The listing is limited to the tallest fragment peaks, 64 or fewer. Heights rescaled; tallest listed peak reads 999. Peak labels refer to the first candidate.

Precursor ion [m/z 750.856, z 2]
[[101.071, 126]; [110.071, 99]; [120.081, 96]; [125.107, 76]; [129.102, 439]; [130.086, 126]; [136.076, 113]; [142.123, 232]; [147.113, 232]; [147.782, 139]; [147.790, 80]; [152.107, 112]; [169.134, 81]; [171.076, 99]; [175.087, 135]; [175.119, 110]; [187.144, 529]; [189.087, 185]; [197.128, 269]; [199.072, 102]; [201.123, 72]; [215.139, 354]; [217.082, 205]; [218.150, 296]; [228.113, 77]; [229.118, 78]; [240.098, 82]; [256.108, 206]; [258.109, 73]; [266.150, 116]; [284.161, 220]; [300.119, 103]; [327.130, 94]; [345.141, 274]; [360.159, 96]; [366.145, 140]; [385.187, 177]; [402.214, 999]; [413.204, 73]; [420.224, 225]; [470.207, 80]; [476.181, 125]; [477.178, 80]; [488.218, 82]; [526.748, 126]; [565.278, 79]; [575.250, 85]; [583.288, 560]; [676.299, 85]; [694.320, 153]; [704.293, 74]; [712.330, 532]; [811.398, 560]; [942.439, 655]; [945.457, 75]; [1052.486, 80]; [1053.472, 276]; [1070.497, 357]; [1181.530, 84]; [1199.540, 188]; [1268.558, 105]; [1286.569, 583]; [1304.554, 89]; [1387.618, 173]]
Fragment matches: 147.113 = y1, 218.150 = y2, 420.224 = y3, 583.288 = y4, 712.330 = y5, 811.398 = y6, 942.439 = y7, 1070.497 = y8, 1199.540 = y9, 1286.569 = y10, 1387.618 = y11, 694.320 = y11^2, 215.139 = b2, 129.102 = y1-H2O, 130.086 = y1-NH3, 201.123 = y2-NH3, 402.214 = y3-H2O, 565.278 = y4-H2O, 1052.486 = y8-H2O, 1053.472 = y8-NH3, 526.748 = y8-H2O^2, 1181.530 = y9-H2O, 1268.558 = y10-H2O, 197.128 = b2-H2O, 284.161 = b3-H2O, 413.204 = b4-H2O, 187.144 = a2, 171.076 = int(TS-H2O), 189.087 = int(TS), 199.072 = int(SE-H2O), 217.082 = int(SE), 229.118 = int(VE), 240.098 = int(EQ-H2O), 258.109 = int(EQ), 327.130 = int(SEQ-H2O), 345.141 = int(SEQ), 360.159 = int(MVE), 366.145 = int(YW(ox)), 476.181 = int(SEQM), 488.218 = int(EQMV), 101.071 = Imm-Q, 136.076 = Imm-Y, 477.178 = int(SEQM)+i
What it could be:
* LTSEQMVEYW(ox)AK (confidence 99%)
Modifications: oxidation on W10
Formula: C67H101N15O22S
Share of listed intensity explained: 82%
Precursor neutral mass: 1499.697 Da
Stretches of unproven order: none

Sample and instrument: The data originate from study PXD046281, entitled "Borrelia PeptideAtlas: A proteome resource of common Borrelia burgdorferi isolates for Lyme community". The sample analysed here came from Borreliella burgdorferi. Conditions of this sample: run type: fraction series; strain: B31-5A4; extract: total proteome, high pH reversed-phase fractionation; fraction: fraction 2.